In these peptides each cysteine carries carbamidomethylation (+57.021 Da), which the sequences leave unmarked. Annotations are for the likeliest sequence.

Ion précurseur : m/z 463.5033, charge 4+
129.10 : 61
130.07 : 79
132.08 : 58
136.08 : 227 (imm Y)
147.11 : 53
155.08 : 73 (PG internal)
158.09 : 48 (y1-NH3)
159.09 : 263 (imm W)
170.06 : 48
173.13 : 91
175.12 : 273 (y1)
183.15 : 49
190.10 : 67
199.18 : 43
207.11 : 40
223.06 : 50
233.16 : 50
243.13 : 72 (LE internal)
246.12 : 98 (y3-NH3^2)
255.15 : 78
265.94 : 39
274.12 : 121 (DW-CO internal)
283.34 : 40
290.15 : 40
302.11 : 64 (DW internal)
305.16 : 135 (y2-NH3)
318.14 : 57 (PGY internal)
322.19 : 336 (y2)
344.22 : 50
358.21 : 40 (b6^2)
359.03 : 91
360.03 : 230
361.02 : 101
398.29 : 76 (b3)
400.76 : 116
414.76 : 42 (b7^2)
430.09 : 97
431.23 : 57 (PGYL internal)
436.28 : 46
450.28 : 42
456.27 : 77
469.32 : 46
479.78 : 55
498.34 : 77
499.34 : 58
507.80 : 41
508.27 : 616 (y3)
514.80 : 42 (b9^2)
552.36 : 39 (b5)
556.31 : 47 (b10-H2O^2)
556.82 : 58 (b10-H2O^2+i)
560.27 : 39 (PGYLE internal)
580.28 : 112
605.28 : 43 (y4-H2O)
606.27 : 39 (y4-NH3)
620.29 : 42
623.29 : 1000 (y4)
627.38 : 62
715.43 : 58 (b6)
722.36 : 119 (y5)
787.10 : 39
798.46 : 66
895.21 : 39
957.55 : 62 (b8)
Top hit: RLKPGYLEATVDWFR
Confidence: 99%
Also possible: none
Molecular formula: C87H131N23O22
Share of listed intensity explained: 64%
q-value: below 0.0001
Observed mass: 1849.984 Da

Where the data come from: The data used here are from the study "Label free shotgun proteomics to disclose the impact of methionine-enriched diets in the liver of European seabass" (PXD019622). Organism of origin: Dicentrarchus labrax. Conditions of this sample: material: liver; time: 85 days of feeding. Peptides were generated by digestion with trypsin. The instrument in this experiment was Q Exactive.